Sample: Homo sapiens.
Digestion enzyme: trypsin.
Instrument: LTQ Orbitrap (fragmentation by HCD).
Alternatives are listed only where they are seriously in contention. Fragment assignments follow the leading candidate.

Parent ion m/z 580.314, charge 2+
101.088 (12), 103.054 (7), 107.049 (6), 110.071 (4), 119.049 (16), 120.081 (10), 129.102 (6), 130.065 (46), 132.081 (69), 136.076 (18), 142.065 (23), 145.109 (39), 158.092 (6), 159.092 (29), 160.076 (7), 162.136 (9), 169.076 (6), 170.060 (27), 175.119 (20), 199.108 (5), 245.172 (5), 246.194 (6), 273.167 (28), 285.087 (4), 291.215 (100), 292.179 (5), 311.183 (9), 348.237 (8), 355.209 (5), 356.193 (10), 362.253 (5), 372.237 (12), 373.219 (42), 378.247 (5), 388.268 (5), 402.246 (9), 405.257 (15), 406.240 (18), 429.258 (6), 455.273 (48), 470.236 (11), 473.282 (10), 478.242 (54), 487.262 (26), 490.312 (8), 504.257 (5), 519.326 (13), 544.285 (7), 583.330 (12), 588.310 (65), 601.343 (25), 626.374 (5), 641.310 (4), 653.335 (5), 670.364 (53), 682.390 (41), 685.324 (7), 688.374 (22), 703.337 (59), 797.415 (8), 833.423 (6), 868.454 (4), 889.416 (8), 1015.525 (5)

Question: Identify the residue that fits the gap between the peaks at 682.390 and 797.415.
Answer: The gap equals 115.025 and corresponds to asparagine (N) with deamidation, which has a residue mass of 115.027.

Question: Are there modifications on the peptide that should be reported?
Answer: Yes, as follows: an iTRAQ 4-plex tag on the N-terminus, deamidation on N3 and an iTRAQ 4-plex tag on K7.

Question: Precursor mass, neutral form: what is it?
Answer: Take the m/z, subtract 1.00728, multiply what remains by 2, and you get 1158.613 Da.

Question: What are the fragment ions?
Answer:
| m/z | ion |
|---|---|
| 291.215 | y1 |
| 406.240 | y2 |
| 519.326 | y3 |
| 682.390 | y4 |
| 797.415 | y5 |
| 868.454 | y6 |
| 292.179 | b1 |
| 478.242 | b3 |
| 641.310 | b4 |
| 120.081 | Imm-F |
| 136.076 | Imm-Y |
| 145.109 | intact tag |

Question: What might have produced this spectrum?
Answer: (+144.10)-FAN(+0.98)YIDK(+144.10)
Posterior probability: 99%

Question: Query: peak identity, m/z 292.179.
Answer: Peak at m/z 292.179, assigned b1: the first residue (F), charge 1+.